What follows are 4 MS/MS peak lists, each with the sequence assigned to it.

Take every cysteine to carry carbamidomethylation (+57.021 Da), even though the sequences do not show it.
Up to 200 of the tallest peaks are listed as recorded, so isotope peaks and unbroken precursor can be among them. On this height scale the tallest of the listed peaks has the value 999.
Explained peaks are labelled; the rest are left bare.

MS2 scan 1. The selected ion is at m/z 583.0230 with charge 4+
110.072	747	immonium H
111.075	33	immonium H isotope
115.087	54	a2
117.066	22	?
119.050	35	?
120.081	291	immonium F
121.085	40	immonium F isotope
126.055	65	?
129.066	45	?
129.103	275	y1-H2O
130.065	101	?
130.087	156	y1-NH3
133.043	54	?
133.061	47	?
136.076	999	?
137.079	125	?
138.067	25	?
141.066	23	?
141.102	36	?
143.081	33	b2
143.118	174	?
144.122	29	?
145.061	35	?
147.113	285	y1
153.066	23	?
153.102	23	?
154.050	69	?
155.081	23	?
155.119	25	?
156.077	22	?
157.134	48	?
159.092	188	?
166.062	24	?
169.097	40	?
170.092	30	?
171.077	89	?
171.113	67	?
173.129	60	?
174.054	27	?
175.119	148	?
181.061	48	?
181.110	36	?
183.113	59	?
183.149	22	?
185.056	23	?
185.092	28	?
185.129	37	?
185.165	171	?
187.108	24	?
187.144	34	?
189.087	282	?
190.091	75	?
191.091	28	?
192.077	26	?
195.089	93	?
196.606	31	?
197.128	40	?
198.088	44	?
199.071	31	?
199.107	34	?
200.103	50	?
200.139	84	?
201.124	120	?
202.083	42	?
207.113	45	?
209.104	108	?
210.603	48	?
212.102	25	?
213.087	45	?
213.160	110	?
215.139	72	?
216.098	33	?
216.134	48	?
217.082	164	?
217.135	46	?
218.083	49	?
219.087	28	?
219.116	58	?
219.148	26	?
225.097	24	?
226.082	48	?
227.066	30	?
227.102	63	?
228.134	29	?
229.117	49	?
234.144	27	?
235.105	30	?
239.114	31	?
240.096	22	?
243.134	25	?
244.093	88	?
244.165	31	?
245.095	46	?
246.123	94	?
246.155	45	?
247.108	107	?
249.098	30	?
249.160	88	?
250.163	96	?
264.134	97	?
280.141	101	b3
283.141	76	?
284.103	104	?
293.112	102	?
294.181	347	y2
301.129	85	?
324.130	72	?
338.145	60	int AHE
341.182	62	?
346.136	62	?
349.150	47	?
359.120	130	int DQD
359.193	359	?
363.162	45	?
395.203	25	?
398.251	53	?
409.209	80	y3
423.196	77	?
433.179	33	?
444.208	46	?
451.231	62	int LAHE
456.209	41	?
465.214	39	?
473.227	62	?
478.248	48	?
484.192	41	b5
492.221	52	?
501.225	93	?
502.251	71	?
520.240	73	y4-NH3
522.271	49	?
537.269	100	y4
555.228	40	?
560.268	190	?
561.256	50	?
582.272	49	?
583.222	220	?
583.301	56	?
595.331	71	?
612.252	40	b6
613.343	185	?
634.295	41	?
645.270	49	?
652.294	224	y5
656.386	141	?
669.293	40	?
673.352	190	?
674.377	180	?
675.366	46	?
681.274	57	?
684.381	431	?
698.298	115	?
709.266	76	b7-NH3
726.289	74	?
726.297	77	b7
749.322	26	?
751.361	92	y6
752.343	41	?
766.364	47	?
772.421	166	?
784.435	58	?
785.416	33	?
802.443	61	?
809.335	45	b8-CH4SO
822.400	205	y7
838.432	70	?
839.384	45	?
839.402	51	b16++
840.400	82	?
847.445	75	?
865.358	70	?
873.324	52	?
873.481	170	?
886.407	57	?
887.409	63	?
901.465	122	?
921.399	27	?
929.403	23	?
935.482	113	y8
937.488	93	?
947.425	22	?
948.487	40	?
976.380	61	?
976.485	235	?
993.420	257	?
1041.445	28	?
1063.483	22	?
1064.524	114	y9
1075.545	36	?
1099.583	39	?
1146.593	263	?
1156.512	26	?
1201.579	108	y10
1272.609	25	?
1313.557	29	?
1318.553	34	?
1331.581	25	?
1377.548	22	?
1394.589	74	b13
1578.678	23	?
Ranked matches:
1. AAHGM[Oxidation]QNM[Oxidation]ALAHEIAVDQDFK (99%)
Precursor mass error: +0.1 ppm; Share of listed intensity explained: 25%; Bond coverage: 15 of 20; Observed mass: 2328.063 Da

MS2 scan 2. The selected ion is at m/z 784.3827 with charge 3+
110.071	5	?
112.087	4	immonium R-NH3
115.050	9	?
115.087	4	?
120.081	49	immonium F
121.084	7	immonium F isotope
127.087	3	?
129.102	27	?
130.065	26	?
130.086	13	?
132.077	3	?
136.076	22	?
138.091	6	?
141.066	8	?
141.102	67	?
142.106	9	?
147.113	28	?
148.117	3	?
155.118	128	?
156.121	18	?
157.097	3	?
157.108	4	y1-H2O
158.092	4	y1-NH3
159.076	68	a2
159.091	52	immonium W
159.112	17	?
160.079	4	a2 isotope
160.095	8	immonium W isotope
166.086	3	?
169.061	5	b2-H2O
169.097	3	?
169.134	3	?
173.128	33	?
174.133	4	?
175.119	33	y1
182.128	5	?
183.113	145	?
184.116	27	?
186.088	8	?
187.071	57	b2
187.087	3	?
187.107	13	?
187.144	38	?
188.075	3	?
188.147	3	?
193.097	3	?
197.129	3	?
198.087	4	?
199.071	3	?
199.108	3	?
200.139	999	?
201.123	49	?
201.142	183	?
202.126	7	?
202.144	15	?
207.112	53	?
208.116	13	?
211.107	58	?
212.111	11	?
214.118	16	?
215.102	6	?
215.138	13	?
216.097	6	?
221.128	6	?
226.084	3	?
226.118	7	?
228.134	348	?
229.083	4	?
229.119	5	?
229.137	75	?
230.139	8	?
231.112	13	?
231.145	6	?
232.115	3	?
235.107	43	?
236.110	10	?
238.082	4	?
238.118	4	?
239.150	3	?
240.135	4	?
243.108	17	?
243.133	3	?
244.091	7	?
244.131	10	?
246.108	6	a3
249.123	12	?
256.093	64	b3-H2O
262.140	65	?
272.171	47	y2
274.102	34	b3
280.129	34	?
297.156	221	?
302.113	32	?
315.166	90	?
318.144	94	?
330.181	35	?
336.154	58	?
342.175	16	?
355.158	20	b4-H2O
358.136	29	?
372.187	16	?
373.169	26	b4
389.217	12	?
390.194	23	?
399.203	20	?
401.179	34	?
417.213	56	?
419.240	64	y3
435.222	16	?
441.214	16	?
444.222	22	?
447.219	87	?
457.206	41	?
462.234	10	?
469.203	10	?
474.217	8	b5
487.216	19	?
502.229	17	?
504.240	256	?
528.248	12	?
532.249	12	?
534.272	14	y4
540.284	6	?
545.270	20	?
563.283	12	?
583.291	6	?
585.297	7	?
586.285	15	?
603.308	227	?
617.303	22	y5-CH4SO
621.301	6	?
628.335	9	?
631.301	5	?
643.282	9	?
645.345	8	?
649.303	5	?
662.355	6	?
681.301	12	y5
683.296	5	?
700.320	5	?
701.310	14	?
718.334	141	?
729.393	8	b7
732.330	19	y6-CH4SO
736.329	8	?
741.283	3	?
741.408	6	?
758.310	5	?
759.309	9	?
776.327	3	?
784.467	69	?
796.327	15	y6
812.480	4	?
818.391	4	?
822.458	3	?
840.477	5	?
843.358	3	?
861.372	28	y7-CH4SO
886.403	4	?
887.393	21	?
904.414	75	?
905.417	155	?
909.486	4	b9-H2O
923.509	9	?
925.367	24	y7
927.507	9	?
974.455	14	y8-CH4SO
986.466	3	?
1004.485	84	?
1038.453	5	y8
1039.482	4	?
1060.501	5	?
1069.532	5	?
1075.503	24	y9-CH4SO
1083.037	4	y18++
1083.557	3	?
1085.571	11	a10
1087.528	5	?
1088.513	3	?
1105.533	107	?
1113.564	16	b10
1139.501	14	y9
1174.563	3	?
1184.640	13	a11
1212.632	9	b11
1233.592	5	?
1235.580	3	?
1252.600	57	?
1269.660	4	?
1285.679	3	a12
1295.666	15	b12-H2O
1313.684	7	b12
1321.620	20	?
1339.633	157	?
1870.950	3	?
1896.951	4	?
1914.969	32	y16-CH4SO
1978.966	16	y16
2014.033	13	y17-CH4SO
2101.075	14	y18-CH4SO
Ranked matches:
1. DASVTVRPTWVTIEDM[Oxidation]DFPR (90%)
Precursor mass error: -0.0 ppm; Share of listed intensity explained: 14%; Bond coverage: 15 of 19; Observed mass: 2350.126 Da

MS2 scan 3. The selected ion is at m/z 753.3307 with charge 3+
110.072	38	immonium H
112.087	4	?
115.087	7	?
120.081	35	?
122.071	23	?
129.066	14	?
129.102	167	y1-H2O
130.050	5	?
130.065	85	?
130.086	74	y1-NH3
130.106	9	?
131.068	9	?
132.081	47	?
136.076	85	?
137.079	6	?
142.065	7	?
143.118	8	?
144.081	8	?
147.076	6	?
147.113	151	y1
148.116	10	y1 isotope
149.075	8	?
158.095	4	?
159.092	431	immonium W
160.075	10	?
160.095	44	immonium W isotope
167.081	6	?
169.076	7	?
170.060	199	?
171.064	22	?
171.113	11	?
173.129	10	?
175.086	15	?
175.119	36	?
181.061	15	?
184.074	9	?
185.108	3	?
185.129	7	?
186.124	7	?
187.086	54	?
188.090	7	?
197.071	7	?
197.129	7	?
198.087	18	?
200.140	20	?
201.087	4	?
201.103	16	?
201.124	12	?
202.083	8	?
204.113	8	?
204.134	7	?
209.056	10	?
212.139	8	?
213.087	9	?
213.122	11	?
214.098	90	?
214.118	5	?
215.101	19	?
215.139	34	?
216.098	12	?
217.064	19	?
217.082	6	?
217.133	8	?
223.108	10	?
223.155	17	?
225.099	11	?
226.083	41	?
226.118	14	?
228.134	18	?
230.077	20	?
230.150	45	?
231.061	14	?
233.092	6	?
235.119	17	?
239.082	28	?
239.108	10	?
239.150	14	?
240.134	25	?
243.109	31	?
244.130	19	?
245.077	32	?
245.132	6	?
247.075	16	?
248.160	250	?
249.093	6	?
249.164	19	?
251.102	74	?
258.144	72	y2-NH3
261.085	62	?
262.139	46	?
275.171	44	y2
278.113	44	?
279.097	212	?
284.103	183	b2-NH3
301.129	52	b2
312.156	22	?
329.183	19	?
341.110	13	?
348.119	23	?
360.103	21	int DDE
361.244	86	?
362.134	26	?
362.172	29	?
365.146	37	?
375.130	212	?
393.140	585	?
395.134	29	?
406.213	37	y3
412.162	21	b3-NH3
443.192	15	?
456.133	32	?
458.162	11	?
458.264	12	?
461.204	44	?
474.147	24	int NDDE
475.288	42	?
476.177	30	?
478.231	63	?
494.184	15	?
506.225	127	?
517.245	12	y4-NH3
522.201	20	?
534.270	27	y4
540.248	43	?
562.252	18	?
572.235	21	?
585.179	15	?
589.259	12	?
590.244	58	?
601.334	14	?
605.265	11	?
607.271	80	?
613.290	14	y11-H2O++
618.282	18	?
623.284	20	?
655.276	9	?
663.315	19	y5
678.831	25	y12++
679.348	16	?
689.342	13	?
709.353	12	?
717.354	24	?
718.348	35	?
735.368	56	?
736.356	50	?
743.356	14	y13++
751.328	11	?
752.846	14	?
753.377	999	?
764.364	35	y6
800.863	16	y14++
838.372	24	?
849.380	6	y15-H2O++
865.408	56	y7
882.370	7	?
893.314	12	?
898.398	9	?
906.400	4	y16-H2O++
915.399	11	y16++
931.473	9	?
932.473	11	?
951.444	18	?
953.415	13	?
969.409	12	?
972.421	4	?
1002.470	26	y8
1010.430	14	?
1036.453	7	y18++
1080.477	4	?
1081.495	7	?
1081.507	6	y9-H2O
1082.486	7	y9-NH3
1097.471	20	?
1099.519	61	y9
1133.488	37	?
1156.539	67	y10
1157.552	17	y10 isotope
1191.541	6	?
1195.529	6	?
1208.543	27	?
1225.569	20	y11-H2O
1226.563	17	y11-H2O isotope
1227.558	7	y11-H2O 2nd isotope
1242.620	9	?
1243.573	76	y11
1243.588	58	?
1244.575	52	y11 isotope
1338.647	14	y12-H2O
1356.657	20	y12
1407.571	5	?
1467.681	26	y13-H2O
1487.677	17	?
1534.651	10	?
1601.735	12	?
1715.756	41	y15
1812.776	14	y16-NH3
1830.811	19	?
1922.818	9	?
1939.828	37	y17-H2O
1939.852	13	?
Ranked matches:
1. WNQNDDEISGPHTTEQMQK (99%)
Precursor mass error: -0.1 ppm; Share of listed intensity explained: 27%; Bond coverage: 18 of 18; Observed mass: 2256.970 Da

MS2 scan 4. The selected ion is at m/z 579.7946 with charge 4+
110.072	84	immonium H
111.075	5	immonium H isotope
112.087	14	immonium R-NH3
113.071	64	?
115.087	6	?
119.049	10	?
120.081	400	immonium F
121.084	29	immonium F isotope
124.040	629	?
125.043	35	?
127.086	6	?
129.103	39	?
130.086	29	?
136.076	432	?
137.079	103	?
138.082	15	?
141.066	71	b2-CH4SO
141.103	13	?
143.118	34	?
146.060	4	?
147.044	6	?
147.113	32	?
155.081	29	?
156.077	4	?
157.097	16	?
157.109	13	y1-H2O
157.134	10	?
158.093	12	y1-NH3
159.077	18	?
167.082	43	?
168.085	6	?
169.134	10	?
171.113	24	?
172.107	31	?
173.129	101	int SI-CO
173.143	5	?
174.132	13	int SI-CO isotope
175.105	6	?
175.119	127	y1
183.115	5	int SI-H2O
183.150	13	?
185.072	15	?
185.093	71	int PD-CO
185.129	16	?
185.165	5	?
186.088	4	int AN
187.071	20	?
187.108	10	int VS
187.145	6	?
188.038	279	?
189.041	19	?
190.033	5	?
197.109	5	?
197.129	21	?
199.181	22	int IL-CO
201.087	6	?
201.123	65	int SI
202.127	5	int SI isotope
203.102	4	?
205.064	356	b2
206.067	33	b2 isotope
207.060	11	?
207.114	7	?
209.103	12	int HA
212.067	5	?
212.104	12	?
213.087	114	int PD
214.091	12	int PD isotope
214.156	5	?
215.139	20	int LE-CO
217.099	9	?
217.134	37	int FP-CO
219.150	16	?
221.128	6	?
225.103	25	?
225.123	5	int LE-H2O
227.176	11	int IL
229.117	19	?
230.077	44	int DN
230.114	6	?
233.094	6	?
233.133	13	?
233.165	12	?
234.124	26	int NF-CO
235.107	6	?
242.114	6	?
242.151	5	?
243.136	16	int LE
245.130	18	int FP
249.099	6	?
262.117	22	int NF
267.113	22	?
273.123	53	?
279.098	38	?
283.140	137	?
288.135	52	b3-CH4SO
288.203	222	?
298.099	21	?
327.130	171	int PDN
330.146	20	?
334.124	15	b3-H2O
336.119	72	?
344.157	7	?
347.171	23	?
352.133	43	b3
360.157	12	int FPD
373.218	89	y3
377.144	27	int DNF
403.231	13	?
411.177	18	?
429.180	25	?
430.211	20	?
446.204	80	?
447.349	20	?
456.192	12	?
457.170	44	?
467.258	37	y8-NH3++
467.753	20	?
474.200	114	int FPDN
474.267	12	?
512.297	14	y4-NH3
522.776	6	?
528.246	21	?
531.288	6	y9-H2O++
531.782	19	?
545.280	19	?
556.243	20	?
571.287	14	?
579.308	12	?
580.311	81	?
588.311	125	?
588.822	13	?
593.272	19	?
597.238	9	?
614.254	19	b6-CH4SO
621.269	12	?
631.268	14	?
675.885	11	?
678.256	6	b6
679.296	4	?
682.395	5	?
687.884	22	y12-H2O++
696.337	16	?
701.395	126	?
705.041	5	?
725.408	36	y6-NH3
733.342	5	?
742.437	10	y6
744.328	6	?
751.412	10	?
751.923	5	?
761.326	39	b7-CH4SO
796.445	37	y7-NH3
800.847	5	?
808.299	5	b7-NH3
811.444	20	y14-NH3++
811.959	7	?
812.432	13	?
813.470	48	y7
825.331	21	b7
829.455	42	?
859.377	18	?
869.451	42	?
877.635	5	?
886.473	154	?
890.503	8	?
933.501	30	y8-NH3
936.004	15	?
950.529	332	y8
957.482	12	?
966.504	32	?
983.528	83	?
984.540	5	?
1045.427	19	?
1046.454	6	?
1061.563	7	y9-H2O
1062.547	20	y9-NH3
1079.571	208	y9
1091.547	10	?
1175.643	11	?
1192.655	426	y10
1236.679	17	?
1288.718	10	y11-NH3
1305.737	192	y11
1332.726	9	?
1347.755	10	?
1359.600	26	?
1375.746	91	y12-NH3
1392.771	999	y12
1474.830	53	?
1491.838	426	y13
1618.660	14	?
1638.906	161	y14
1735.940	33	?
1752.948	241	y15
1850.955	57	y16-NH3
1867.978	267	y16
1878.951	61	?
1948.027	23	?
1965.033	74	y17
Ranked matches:
1. GM[Oxidation]FPDNFVSILEHANVRPTR (99%)
Precursor mass error: +0.5 ppm; Share of listed intensity explained: 58%; Bond coverage: 15 of 19; Observed mass: 2315.149 Da

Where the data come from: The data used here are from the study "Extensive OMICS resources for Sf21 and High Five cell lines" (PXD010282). Species in the dataset: Spodoptera frugiperda and Trichoplusia ni. Cell pellets lysed by sonication in RapiGest, reduced/alkylated, TCA precipitated, LysC/trypsin digested, HLB desalted, offline high-pH RP fractionation into 10 pooled fractions; nanoLC-MS/MS DDA HCD on Orbitrap Fusion Lumos. Protein cleavage by trypsin. The software merged each recognised isotope cluster into one peak at charge 1.